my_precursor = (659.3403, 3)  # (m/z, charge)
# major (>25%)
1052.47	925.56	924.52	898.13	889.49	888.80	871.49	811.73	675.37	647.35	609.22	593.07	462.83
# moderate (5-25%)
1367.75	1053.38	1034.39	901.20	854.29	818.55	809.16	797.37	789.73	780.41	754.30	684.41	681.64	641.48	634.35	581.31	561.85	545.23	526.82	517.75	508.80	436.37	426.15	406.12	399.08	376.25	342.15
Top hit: [+229.1629]-YFTLGLPTGSTPLGC[+57.0215]Y 0.99
Mods: a TMT 6/10/11-plex tag on the N-terminus and carbamidomethylation on C15 | Calculated mass: 1974.9964 Da | Bonds covered: 9 of 15
Fragment assignments: [(342.15, "y2"), (399.08, "y3"), (462.83, "b6^2+"), (561.85, "b8^2+"), (581.31, "b9-H2O^2+"), (609.22, "y5"), (641.48, "b3"), (675.37, "b11-H2O^2+"), (684.41, "b11^2+"), (754.30, "b4"), (780.41, "b13-H2O^2+"), (789.73, "b13^2+"), (797.37, "y7"), (809.16, "b14-H2O^2+"), (854.29, "y8"), (888.80, "b15-H2O^2+"), (898.13, "b15^2+"), (924.52, "b6"), (925.56, "b6 M+1"), (1052.47, "y10"), (1053.38, "y10 M+1"), (1367.75, "b11")]

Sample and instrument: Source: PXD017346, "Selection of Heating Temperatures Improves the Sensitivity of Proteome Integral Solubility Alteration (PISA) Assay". The sample was obtained from Homo sapiens. Experimental condition: material: cell line lysate. Protein digestion was performed with trypsin. Instrument used: Orbitrap Fusion. Fragmentation used: CID. Fragments were measured at unit resolution, so match them within 0.5 m/z.